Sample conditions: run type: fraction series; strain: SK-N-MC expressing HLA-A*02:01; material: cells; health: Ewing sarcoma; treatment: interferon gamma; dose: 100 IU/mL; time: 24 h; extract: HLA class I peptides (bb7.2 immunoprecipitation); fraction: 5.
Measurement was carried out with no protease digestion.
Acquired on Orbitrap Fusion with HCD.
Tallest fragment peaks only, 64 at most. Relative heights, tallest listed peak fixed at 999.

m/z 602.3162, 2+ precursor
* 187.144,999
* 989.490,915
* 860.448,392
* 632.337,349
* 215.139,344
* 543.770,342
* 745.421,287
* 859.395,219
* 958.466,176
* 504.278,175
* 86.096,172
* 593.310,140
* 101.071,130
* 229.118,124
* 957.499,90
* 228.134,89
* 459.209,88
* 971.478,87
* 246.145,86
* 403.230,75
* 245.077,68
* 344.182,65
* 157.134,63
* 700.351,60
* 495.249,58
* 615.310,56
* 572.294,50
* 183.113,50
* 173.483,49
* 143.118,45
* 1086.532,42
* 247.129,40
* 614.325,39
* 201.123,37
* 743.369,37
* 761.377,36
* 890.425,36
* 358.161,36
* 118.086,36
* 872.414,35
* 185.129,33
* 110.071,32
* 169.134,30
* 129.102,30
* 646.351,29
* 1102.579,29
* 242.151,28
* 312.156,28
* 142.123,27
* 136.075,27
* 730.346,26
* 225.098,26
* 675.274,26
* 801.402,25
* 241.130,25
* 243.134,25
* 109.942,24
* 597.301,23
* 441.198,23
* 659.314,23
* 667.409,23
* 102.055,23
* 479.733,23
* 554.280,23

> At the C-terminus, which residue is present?
Valine, V.

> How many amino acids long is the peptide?
The peptide has 10 residues.

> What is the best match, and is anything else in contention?
TLEDIQTREV (confident)

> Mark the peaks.
  86.096 Imm-L/I
  101.071 Imm-Q
  102.055 Imm-E
  118.086 y1
  187.144 a2
  215.139 b2
  229.118 y2-18
  242.151 int(IQ)
  243.134 int(LE)
  245.077 int(ED)
  247.129 y2
  344.182 b3
  358.161 int(LED)
  403.230 y3
  441.198 b4-18
  459.209 b4
  495.249 y8^2+
  504.278 y4
  543.770 b9^2+
  554.280 b5-18
  572.294 b5
  593.310 precursor-18^2+
  614.325 y5-18
  615.310 y5-17
  632.337 y5
  700.351 b6
  745.421 y6
  801.402 b7
  860.448 y7
  957.499 b8
  971.478 y8-18
  989.490 y8
  1102.579 y9

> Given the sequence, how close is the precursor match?
The calculated m/z equals 602.3144; accordingly, the error equals +3.0 ppm.

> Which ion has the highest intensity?
What appears at m/z 187.144 is a2, namely the first 2 residues (TL), charge 1+, minus CO.

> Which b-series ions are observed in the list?
b2, b3, b4, b5, b6, b7, b8 and b9.

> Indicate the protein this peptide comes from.
Tyrosine-protein phosphatase non-receptor type 13 (PTPN13, Q12923), residues 2356 to 2365.